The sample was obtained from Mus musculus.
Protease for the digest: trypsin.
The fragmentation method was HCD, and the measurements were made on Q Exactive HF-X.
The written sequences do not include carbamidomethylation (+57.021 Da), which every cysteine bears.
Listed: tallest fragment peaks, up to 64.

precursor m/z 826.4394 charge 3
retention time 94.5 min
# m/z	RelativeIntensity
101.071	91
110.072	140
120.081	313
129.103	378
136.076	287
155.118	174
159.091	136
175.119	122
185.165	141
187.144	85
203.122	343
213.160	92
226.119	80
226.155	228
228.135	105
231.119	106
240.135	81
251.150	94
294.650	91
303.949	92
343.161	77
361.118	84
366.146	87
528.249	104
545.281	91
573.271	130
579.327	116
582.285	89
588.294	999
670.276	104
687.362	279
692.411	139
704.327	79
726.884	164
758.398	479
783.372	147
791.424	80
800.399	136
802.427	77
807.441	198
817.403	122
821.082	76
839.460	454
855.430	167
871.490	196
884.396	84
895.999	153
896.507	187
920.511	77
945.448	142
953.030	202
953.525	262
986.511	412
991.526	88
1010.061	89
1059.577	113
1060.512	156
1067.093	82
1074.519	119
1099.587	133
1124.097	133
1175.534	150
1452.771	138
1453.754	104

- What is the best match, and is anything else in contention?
  #1 VMDNLNLPKPQQIDIAVPANMR (0.99)

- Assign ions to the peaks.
  175.119 (y1), 588.294 (y5), 294.650 (y5++), 687.362 (y6), 758.398 (y7), 871.490 (y8), 986.511 (y9), 1099.587 (y10), 1452.771 (y13), 726.884 (y13++), 839.460 (y15++), 895.999 (y16++), 953.030 (y17++), 1124.097 (y20++), 231.119 (b2), 573.271 (b5), 800.399 (b7), 783.372 (b7-NH3), 203.122 (a2), 226.119 (int PQ), 226.155 (int PK), 228.135 (int NL), 343.161 (int DNL), 361.118 (int MDN), 579.327 (int PKPQQ), 582.285 (int PQQID), 692.411 (int PKPQQI), 101.071 (immonium Q), 896.507 (y16++ isotope), 953.525 (y17++ isotope)

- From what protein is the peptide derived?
  Persulfide dioxygenase ETHE1, mitochondrial (Ethe1, Q9DCM0), residues 225 to 246.

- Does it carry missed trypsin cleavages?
  No.

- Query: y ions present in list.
  y1, y5, y6, y7, y8, y9, y10, y13, y15, y16, y17 and y20.